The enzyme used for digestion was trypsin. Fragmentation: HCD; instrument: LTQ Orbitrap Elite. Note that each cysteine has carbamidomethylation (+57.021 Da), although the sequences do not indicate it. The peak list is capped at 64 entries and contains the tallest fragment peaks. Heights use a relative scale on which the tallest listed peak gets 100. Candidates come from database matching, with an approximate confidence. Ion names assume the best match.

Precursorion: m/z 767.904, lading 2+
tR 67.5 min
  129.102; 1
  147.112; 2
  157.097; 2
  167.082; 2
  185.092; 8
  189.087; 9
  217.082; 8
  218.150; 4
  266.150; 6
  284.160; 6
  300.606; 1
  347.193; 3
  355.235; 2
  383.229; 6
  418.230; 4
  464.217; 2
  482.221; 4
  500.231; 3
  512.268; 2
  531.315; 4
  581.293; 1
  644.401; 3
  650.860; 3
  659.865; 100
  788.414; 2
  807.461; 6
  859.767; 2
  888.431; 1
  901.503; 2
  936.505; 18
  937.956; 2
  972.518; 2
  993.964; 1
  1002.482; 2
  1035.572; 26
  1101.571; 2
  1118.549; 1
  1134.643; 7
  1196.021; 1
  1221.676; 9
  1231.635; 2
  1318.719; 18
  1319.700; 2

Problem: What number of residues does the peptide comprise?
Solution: Peptide length = 14 residues.

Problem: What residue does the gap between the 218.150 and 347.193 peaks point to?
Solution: Peak-to-peak difference 129.043; matches glutamate (E), residue mass 129.043.

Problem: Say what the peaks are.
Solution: 147.112 = y(1), 218.150 = y(2), 347.193 = y(3), 418.230 = y(4), 531.315 = y(5), 644.401 = y(6), 807.461 = y(7), 936.505 = y(8), 1035.572 = y(9), 1134.643 = y(10), 1221.676 = y(11), 1318.719 = y(12), 659.865 = y(12) 2+, 217.082 = b(2), 500.231 = b(5), 129.102 = y(1)-H2O, 650.860 = y(12)-H2O 2+, 482.221 = b(5)-H2O, 581.293 = b(6)-H2O, 189.087 = a(2), 157.097 = int PS-CO, 167.082 = int PS-H2O, 185.092 = int PS, 266.150 = int PSV-H2O, 284.160 = int PSV, 383.229 = int PSVV

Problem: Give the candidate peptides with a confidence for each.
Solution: SEPSVVEYLIAEAK
Match probability: 0.99
Could also be: none found

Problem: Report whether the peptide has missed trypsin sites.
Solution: No missed cleavages.

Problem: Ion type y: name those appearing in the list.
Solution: y1, y2, y3, y4, y5, y6, y7, y8, y9, y10, y11 and y12.